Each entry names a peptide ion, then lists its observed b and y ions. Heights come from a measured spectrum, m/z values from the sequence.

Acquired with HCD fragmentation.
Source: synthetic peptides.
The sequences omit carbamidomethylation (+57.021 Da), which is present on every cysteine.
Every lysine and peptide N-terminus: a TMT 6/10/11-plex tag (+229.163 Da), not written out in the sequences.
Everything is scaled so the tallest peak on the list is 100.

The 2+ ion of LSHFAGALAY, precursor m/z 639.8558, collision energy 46
182.081, 9.0 y1
253.118, 2.0 y2
343.254, 12.0 b1
393.229, 14.0 b5^2
421.740, 23.0 b6^2
430.286, 43.0 b2
457.258, 1.0 b7^2
567.345, 100.0 b3
714.414, 5.0 b4
785.451, 3.0 b5
842.472, 6.0 b6

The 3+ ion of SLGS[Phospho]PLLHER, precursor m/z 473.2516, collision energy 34
175.119, 30.0 y1
221.114, 37.0 y3^2
277.656, 22.0 y4^2
304.162, 23.0 y2
317.202, 10.0 b1
334.198, 2.0 y5^2
382.724, 13.0 y6^2
430.286, 23.0 b2
441.220, 86.0 y3
487.308, 8.0 b3
554.305, 100.0 y4
667.389, 30.0 y5
764.441, 3.0 y6
864.443, 2.0 b6

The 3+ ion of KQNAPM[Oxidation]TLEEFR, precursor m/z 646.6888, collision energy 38
175.119, 47.2 y1
294.218, 15.3 b1^2
322.187, 98.6 y2
358.247, 25.0 b2^2
415.268, 100.0 b3^2
450.787, 63.9 b4^2
451.230, 18.1 y3
499.313, 8.3 b5^2
519.750, 1.4 y8^2
572.831, 5.6 b6^2
580.273, 6.9 y4
587.428, 8.3 b1
623.355, 8.3 b7^2
679.897, 1.4 b8^2
693.357, 23.6 y5
794.404, 13.9 y6
829.530, 11.1 b3
900.567, 6.9 b4
1038.492, 2.8 y8

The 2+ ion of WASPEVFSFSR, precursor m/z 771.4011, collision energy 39
175.119, 62.0 y1
262.151, 15.0 y2
409.219, 11.0 y3
416.250, 100.0 b1
484.745, 1.0 y8^2
487.287, 70.0 b2
496.251, 16.0 y4
574.319, 78.0 b3
643.320, 15.0 y5
742.388, 45.0 y6
800.414, 89.0 b5
899.482, 49.0 b6
968.484, 50.0 y8
1046.551, 13.0 b7
1055.516, 42.0 y9
1126.553, 68.0 y10
1133.583, 11.0 b8
1280.651, 2.0 b9

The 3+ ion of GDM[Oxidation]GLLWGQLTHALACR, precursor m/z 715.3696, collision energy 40
175.119, 37.7 y1
287.192, 8.2 b1
335.150, 10.2 y2
364.187, 31.6 y6^2
402.219, 49.0 b2
406.187, 27.5 y3
414.711, 4.1 y7^2
471.253, 4.1 y8^2
519.271, 50.0 y4
549.254, 10.2 b3
590.308, 100.0 y5
606.275, 91.8 b4
719.360, 83.7 b5
727.367, 66.3 y6
828.414, 65.3 y7
832.444, 60.2 b6
941.499, 31.6 y8
1018.523, 5.1 b7
1069.557, 7.1 y9
1075.544, 5.1 b8
1126.579, 34.7 y10
1203.603, 4.1 b9
1312.658, 11.2 y11

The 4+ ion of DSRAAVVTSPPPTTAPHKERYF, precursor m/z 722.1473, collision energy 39
294.669, 15.0 b3^2
329.150, 1.0 y2
330.187, 5.0 b4^2
345.197, 27.0 b1
365.706, 23.0 b5^2
415.240, 38.0 b6^2
432.229, 5.0 b2
464.774, 28.0 b7^2
485.251, 13.0 y3
515.298, 31.0 b8^2
525.954, 5.0 y11^3
554.809, 5.0 y6^2
558.305, 20.0 y12^3
558.814, 100.0 b9^2
588.330, 3.0 b3
590.656, 5.0 y13^3
603.335, 35.0 y7^2
607.341, 15.0 b10^2
614.293, 5.0 y4
638.854, 8.0 y8^2
655.867, 9.0 b11^2
686.372, 2.0 y16^3
689.377, 8.0 y9^2
704.393, 1.0 b12^2
730.405, 5.0 b5
739.901, 9.0 y10^2
754.917, 3.0 b13^2
788.428, 39.0 y11^2
805.441, 2.0 b14^2
829.473, 8.0 b6
836.954, 41.0 y12^2
840.960, 2.0 b15^2
847.797, 9.0 y21^3
885.480, 18.0 y13^2
928.541, 4.0 b7
928.996, 5.0 y14^2
971.551, 4.0 y5
979.520, 2.0 y15^2
1029.589, 4.0 b8
1108.610, 5.0 y6
1116.621, 10.0 b9
1205.663, 22.0 y7
1276.700, 4.0 y8
1377.748, 3.0 y9
1478.795, 3.0 y10
1575.848, 8.0 y11
1672.901, 5.0 y12

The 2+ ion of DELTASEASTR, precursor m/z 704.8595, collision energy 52
175.119, 72.0 y1
276.167, 13.0 y2
345.197, 93.0 b1
361.177, 2.0 y7^2
363.199, 7.0 y3
434.236, 25.0 y4
474.240, 100.0 b2
563.278, 2.0 y5
587.324, 47.0 b3
650.310, 3.0 y6
688.371, 30.0 b4
721.348, 4.0 y7
759.409, 13.0 b5
822.395, 3.0 y8
846.441, 7.0 b6
935.479, 3.0 y9
975.483, 2.0 b7
1046.520, 1.0 b8
1064.522, 2.0 y10

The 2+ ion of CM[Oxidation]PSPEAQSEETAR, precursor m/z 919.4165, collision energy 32
175.119, 28.6 y1
347.204, 28.6 y3
390.201, 57.1 b1
476.246, 28.6 y4
537.236, 42.8 b2
721.321, 14.3 b4
891.417, 28.6 y8
947.416, 14.3 b6
1117.512, 42.8 y10
1301.597, 100.0 y12

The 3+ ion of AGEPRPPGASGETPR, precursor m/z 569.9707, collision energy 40
175.119, 21.0 y1
272.172, 14.0 y2
301.207, 11.0 b1
358.229, 18.0 b2
370.716, 22.0 b5^2
373.219, 18.0 y3
436.217, 15.0 y9^2
484.743, 31.0 y10^2
487.271, 100.0 b3
496.280, 2.0 b8^2
502.262, 1.0 y4
531.798, 3.0 b9^2
559.283, 5.0 y5
562.794, 1.0 y11^2
575.314, 4.0 b10^2
584.324, 4.0 b4
603.825, 12.0 b11^2
611.320, 73.0 y12^2
646.315, 9.0 y6
668.346, 33.0 b12^2
704.352, 6.0 y14^2
717.353, 6.0 y7
718.870, 9.0 b13^2
767.397, 7.0 b14^2
774.374, 17.0 y8
871.427, 32.0 y9
968.480, 63.0 y10
1206.643, 1.0 b11
1335.685, 1.0 b12